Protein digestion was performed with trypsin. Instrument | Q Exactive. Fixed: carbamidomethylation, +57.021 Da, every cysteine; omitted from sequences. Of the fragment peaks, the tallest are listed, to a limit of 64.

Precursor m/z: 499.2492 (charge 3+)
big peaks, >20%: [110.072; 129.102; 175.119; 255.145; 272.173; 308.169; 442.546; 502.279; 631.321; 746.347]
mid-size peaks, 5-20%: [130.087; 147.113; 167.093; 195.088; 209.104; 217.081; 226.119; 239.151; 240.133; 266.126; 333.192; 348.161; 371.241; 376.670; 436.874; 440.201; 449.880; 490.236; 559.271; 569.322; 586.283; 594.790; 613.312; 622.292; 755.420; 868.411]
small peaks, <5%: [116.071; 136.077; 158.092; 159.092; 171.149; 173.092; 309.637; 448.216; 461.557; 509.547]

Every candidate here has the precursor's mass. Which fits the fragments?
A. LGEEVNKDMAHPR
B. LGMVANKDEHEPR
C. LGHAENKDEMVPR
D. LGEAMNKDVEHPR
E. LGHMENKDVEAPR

C fits best. Count the b and y ions that match: 2 for A, 2 for B, 10 for C, 2 for D and 4 for E.

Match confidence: 99%
Interpreted peaks:
110.072 → imm. H
158.092 → y1-NH3
167.093 → internal GH-CO
175.119 → y1
195.088 → internal GH
209.104 → internal HA
255.145 → y2-NH3
266.126 → internal GHA
272.173 → y2
308.169 → b3
371.241 → y3
442.546 → y11 3+
461.557 → y12 3+
490.236 → b5-H2O
502.279 → y4
559.271 → y9 2+
586.283 → y10-NH3 2+
594.790 → y10 2+
613.312 → y5-H2O
622.292 → b6
631.321 → y5
746.347 → y6